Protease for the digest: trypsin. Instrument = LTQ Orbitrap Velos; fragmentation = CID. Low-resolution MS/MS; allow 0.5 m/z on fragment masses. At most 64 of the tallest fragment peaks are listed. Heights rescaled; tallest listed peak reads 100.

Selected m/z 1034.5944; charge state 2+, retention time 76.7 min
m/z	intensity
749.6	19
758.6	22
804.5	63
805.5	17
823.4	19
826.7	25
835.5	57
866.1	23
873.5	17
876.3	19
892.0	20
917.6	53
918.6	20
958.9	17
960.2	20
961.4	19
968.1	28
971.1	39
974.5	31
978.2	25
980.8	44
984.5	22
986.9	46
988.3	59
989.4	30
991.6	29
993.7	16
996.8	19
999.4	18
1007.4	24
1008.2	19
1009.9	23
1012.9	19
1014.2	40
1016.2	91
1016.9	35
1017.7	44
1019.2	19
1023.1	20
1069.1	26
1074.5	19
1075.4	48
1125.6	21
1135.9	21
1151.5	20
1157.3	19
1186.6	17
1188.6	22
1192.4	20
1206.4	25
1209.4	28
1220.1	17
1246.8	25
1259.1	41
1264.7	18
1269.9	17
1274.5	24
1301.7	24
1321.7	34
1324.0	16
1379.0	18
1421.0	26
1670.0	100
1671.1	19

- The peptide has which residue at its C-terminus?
  R, arginine.

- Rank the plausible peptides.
  TIAIPGTLLISAIGVMADVGR, 99%

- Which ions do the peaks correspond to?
  749.6 [b8-H2O or y15-H2O++]; 758.6 [y15++]; 804.5 [y8]; 805.5 [y8 isotope]; 835.5 [y17++]; 892.0 [y18++]; 917.6 [y9]; 918.6 [y9 isotope]; 988.3 [y10]; 989.4 [y10 isotope]; 993.7 [b10]; 1075.4 [y11]; 1188.6 [y12]; 1246.8 [b13-H2O]; 1264.7 [b13]; 1301.7 [y13]; 1321.7 [b14]; 1421.0 [b15]; 1670.0 [y17]; 1671.1 [y17 isotope]

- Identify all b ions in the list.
  b10, b13, b14 and b15.

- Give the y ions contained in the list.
  y8, y9, y10, y11, y12, y13, y15, y17 and y18.

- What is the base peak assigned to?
  m/z 1670.0: y17, the last 17 residues (PGTLLISAIGVMADVGR), charge 1+.